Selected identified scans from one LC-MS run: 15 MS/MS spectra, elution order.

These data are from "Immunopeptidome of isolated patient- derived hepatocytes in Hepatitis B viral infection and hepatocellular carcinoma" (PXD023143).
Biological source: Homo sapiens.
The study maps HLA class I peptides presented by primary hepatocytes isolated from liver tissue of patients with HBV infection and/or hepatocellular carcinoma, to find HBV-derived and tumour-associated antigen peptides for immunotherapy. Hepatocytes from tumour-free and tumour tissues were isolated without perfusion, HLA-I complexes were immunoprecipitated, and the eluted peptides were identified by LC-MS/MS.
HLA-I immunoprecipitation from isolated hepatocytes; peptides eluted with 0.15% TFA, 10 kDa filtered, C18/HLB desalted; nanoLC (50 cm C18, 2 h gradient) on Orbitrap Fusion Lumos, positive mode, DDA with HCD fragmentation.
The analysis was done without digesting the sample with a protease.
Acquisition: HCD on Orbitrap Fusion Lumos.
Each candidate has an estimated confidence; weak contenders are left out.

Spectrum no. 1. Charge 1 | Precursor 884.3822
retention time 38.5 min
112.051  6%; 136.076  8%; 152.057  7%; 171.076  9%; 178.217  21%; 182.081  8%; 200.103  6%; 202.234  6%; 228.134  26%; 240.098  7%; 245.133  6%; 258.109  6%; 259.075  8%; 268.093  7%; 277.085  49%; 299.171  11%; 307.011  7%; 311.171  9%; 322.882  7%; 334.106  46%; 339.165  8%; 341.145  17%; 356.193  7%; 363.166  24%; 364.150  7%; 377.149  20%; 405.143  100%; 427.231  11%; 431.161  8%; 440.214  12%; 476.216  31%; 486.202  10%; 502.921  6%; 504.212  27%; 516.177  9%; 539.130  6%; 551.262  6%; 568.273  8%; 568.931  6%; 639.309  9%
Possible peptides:
1. M(+15.99)EGAVQAY [99%]
Monoisotopic mass: 883.3746 Da
Ion assignments:
405.143 b4
277.085 b2
334.106 b3
476.216 a5
504.212 b5
228.134 internal VQ
363.166 y3-H2O
377.149 a4
341.145 b4-CH4SO
440.214 b5-CH4SO
299.171 internal AVQ
486.202 b5-H2O
639.309 b7-CH4SO
182.081 y1
568.273 b6-CH4SO
136.076 Imm-Y
356.193 internal GAVQ
240.098 internal EGA-H2O
200.103 internal QA
258.109 internal EGA

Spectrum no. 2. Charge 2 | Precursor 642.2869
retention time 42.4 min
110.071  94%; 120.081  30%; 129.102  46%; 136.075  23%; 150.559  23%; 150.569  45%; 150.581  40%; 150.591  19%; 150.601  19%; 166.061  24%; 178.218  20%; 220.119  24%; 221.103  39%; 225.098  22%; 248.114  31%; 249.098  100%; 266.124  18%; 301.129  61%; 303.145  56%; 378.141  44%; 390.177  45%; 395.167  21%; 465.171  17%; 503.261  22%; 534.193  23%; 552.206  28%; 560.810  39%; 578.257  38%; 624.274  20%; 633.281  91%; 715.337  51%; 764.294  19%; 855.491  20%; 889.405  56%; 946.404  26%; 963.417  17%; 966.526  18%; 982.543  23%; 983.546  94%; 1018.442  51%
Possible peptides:
1. QHESSPDISHF [99%]
Monoisotopic mass: 1282.5578 Da
Ion assignments:
249.098 b2-NH3
110.071 Imm-H
633.281 parent-H2O^2
303.145 y2
889.405 y8
1018.442 y9
715.337 y6
390.177 y3
378.141 b3-NH3
578.257 y10^2
248.114 b2-H2O
120.081 Imm-F
552.206 b5-NH3
225.098 internal SH
503.261 y4
395.167 b3
266.124 b2
465.171 b4-NH3
963.417 b9-H2O

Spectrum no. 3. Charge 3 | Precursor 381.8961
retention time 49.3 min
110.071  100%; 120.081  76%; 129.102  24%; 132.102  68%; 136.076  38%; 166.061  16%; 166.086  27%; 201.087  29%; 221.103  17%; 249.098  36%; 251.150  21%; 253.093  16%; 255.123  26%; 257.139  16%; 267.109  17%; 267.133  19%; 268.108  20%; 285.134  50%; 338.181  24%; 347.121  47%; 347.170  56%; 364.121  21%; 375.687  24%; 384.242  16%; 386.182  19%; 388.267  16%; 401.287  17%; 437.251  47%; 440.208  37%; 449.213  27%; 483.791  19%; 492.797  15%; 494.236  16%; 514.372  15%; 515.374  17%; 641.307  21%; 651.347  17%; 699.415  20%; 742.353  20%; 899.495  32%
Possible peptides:
1. TRLKAEAELL [90%]
Monoisotopic mass: 1142.6659 Da
Ion assignments:
132.102 y1
899.495 b8
699.415 b6

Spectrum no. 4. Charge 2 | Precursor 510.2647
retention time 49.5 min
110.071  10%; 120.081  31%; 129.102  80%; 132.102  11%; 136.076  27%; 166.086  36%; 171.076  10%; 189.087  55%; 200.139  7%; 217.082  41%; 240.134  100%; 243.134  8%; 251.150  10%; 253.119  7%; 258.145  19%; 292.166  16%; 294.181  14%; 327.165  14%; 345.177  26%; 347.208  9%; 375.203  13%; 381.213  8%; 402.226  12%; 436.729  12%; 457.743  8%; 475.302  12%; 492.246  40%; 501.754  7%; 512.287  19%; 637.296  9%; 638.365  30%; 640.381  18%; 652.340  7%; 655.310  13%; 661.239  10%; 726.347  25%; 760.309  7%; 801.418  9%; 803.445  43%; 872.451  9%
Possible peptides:
1. SEYKFAKF [99%]
Monoisotopic mass: 1018.5124 Da
Ion assignments:
189.087 a2
803.445 y6
217.082 b2
166.086 y1
120.081 Imm-F
136.076 Imm-Y
726.347 b6
512.287 y4
640.381 y5
292.166 internal YK
294.181 y2
655.310 b5
402.226 y6^2
475.302 internal KFAK
347.208 y3-H2O
637.296 b5-H2O
457.743 y7-H2O^2
501.754 parent-NH3^2
200.139 internal AK

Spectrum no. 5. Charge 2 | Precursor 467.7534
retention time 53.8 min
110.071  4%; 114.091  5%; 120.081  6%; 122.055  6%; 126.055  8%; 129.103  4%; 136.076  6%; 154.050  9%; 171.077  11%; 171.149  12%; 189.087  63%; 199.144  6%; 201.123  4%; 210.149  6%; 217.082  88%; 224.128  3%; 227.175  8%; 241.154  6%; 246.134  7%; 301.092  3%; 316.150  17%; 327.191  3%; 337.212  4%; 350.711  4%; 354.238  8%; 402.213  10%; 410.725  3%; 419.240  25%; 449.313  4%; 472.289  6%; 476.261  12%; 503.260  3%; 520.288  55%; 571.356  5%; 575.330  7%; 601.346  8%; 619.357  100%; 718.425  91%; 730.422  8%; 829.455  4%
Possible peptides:
1. SEVVTPRF [99%]
Monoisotopic mass: 933.4920 Da
Ion assignments:
619.357 y5
718.425 y6
217.082 b2
189.087 a2
520.288 y4
419.240 y3
316.150 b3
171.149 internal VV-CO
402.213 y3-NH3
601.346 y5-H2O
199.144 internal VV
120.081 Imm-F
201.123 internal VT
350.711 y6-H2O^2
829.455 y7-H2O
503.260 y4-NH3

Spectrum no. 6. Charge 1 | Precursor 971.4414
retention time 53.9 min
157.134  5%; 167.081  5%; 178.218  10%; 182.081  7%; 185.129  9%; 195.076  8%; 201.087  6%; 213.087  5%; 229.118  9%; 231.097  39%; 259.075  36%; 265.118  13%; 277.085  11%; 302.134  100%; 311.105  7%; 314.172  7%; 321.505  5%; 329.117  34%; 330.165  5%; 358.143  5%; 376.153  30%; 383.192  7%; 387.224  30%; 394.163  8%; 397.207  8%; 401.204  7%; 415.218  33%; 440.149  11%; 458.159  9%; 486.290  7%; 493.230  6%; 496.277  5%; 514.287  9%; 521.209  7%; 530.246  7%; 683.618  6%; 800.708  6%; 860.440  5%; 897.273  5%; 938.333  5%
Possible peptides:
1. TEAIVEM(+15.99)Y [99%]
Monoisotopic mass: 970.4317 Da
Ion assignments:
302.134 b3
231.097 b2
259.075 internal EM(+15.99)-H2O
329.117 y2
415.218 b4
376.153 internal VEM(+15.99)
387.224 a4
265.118 y2-CH4SO
277.085 internal EM(+15.99)
440.149 y3-H2O
229.118 internal VE
185.129 internal AI
458.159 y3
514.287 b5
394.163 y3-CH4SO
397.207 b4-H2O
182.081 y1
486.290 a5
314.172 internal EAI
311.105 y2-H2O
201.087 internal EA
493.230 y4-CH4SO
358.143 internal VEM(+15.99)-H2O
157.134 internal AI-CO
496.277 b5-H2O

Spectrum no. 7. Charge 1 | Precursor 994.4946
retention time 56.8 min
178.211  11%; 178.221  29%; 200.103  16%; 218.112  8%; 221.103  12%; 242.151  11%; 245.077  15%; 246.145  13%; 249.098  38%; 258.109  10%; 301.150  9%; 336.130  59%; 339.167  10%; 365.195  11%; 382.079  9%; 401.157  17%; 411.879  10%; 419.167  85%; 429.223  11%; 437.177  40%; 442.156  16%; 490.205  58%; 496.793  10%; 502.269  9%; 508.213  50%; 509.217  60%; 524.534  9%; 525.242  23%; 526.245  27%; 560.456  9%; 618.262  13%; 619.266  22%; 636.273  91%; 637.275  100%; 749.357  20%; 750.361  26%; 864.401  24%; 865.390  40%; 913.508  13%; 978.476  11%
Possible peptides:
1. (-17.03)-QHSTAQLNL [99%]
Monoisotopic mass: 993.4880 Da
Ion assignments:
636.273 b6
419.167 b4-H2O
336.130 b3
490.205 b5-H2O
508.213 b5
437.177 b4
249.098 b2
749.357 b7
200.103 internal AQ
618.262 b6-H2O
246.145 y2
221.103 a2
242.151 internal QL
301.150 internal TAQ

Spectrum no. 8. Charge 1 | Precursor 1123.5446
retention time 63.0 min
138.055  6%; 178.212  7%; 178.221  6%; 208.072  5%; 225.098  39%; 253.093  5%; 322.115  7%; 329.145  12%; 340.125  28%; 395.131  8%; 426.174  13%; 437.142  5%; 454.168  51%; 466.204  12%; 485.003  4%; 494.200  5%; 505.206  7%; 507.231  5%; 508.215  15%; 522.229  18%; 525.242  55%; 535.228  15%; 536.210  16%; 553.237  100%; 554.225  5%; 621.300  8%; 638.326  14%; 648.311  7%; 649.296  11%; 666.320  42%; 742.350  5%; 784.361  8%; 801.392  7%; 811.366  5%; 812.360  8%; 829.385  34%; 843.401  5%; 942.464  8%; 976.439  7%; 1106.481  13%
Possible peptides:
1. SHDNVIYIY [99%]
Monoisotopic mass: 1122.5346 Da
Ion assignments:
553.237 b5
525.242 a5
454.168 b4
666.320 b6
225.098 b2
829.385 b7
340.125 b3
536.210 b5-NH3
535.228 b5-H2O
638.326 a6
426.174 a4
329.145 internal DNV
466.204 internal HDNV
649.296 b6-NH3
812.360 b7-NH3
942.464 b8
801.392 a7
648.311 b6-H2O
437.142 b4-NH3
253.093 internal HD
811.366 b7-H2O

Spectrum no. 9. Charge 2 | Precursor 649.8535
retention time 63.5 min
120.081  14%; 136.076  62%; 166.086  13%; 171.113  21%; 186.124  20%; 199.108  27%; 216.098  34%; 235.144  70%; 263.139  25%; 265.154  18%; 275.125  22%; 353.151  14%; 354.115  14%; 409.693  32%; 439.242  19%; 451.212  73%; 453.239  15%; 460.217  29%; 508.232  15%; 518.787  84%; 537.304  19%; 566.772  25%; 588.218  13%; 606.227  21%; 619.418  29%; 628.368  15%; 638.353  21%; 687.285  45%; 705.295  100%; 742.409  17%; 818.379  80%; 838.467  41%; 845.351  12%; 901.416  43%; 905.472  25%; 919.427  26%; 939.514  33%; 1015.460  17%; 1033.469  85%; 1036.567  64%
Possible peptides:
1. VYPTSLTKNYL [99%]
Monoisotopic mass: 1297.6918 Da
Ion assignments:
518.787 y9^2
235.144 a2
1036.567 y9
136.076 Imm-Y
838.467 y7
939.514 y8
263.139 b2
638.353 y5
537.304 y4
628.368 internal PTSLTK
Further peaks fit a co-eluting peptide: HHDESVLTNVF (2+, m/z 649.31): y1 166.086, y2 265.154, b2 275.125, b5 606.227, b6 705.295, b7 818.379, b8 919.427, b9 1033.469

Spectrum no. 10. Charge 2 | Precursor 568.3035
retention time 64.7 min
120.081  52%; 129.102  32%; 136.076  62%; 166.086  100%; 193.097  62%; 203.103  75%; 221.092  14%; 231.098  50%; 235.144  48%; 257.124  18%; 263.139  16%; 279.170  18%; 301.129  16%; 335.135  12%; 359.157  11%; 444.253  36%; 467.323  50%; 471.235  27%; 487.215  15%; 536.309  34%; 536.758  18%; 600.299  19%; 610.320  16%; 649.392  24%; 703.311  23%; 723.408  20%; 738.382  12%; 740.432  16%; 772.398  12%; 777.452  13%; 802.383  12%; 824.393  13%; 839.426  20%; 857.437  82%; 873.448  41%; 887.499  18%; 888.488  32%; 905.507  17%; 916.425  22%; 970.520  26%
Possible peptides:
1. TEQQLKELF [99%]
Monoisotopic mass: 1134.5921 Da
Ion assignments:
166.086 y1
857.437 b7
203.103 a2
120.081 Imm-F
231.098 b2
444.253 y7-H2O^2
536.309 y4
888.488 y7-NH3
970.520 b8
649.392 y5
839.426 b7-H2O
600.299 b5
279.170 y2
887.499 y7-H2O
257.124 internal QQ
905.507 y7
487.215 b4
777.452 y6
359.157 b3
Further peaks fit a co-eluting peptide: GYNVKFDM(+15.99)F (2+, m/z 568.76): b2 221.092, b3 335.135, y5 703.311, y6 802.383, b7 824.393, y7 916.425

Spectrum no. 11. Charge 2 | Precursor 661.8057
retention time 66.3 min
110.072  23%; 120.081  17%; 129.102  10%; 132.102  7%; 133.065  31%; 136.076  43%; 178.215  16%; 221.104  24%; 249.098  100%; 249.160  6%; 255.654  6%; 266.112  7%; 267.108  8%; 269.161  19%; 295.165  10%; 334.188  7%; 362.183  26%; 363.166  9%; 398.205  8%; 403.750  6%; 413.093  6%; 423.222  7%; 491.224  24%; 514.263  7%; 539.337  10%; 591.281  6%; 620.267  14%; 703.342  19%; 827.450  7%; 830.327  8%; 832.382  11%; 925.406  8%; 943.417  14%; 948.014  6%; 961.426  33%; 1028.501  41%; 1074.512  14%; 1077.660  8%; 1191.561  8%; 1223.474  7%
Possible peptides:
1. (-17.03)-QHIEESFAEHL [99%]
Monoisotopic mass: 1321.5939 Da
Ion assignments:
249.098 b2
961.426 y8
362.183 b3
221.104 a2
491.224 b4
110.072 Imm-H
703.342 y6
269.161 y2
120.081 Imm-F
620.267 b5
1074.512 y9
943.417 y8-H2O
832.382 y7
925.406 b8
267.108 internal EH
398.205 y3
334.188 a3
132.102 y1

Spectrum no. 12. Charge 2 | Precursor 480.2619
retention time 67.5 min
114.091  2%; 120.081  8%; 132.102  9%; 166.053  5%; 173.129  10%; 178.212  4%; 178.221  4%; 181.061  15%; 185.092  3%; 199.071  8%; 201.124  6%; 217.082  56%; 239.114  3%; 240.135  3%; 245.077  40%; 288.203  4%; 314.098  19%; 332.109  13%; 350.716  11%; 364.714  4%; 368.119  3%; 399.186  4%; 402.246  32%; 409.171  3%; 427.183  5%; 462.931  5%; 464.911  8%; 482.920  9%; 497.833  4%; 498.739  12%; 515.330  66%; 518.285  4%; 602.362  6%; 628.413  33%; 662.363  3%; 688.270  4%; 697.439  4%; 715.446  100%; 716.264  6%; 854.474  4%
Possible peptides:
1. DESLLNRL [99%]
Monoisotopic mass: 958.5084 Da
Ion assignments:
715.446 y6
515.330 y4
217.082 a2
245.077 b2
628.413 y5
402.246 y3
314.098 b3-H2O
332.109 b3
173.129 internal SL-CO
132.102 y1
201.124 internal SL
427.183 b4-H2O
288.203 y2
697.439 y6-H2O
114.091 y1-H2O

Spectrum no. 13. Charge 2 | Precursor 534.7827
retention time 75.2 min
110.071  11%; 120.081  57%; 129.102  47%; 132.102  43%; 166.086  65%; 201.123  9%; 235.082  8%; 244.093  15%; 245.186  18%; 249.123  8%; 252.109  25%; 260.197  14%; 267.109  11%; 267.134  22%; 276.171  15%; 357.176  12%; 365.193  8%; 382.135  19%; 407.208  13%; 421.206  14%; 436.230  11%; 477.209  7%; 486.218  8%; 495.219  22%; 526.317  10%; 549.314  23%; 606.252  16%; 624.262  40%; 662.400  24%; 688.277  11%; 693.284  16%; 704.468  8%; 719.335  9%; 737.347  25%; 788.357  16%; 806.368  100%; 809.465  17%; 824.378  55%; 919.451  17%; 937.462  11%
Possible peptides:
1. EHDIELSLI [99%]
Monoisotopic mass: 1067.5499 Da
Ion assignments:
806.368 b7-H2O
824.378 b7
132.102 y1
624.262 b5
737.347 b6
495.219 b4
382.135 b3
245.186 y2
919.451 b8-H2O
606.252 b5-H2O
937.462 b8
110.071 Imm-H
267.109 b2
719.335 b6-H2O
201.123 internal LS
477.209 b4-H2O
Further peaks fit a co-eluting peptide: NHLALIFKI (2+, m/z 534.83): b2 252.109, y2 260.197, b3 365.193, b4 436.230, b5 549.314, b6 662.400, y6 704.468, b7 809.465

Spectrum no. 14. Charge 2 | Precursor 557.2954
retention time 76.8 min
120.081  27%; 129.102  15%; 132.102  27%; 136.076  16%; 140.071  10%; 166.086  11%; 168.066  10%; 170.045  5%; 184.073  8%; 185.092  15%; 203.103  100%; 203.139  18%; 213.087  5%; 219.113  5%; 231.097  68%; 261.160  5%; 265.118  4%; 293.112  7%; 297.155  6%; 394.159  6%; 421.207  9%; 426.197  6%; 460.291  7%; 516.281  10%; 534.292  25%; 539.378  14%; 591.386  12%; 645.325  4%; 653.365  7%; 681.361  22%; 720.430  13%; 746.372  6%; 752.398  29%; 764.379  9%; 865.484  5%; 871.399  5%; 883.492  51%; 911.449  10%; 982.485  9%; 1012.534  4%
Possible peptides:
1. TEYEKLFAL [99%]
Monoisotopic mass: 1112.5754 Da
Ion assignments:
203.103 a2
231.097 b2
883.492 y7
132.102 y1
120.081 Imm-F
534.292 internal YEKL
203.139 y2
136.076 Imm-Y
720.430 y6
591.386 y5
911.449 b7
421.207 internal YEK
982.485 b8
764.379 b6
460.291 internal KLFA
293.112 internal EY
394.159 b3
746.372 b6-H2O
865.484 y7-H2O
219.113 internal FA
213.087 b2-H2O
261.160 internal LF
1012.534 y8
265.118 internal EY-CO

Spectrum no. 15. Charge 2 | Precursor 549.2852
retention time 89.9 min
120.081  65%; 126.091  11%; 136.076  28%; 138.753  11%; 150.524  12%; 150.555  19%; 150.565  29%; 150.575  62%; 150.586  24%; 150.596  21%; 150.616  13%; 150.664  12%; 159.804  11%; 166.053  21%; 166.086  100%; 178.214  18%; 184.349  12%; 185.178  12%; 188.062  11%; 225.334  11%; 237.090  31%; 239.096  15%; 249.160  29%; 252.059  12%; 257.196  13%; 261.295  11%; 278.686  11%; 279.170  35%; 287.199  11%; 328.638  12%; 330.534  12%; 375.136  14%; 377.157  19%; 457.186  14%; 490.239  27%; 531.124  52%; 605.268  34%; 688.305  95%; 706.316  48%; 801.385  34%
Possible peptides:
1. (-17.03)-QHQLDTILF [99%]
Monoisotopic mass: 1096.5553 Da
Ion assignments:
166.086 y1
688.305 b6-H2O
120.081 Imm-F
706.316 b6
279.170 y2
801.385 b7-H2O
605.268 b5
490.239 b4
377.157 b3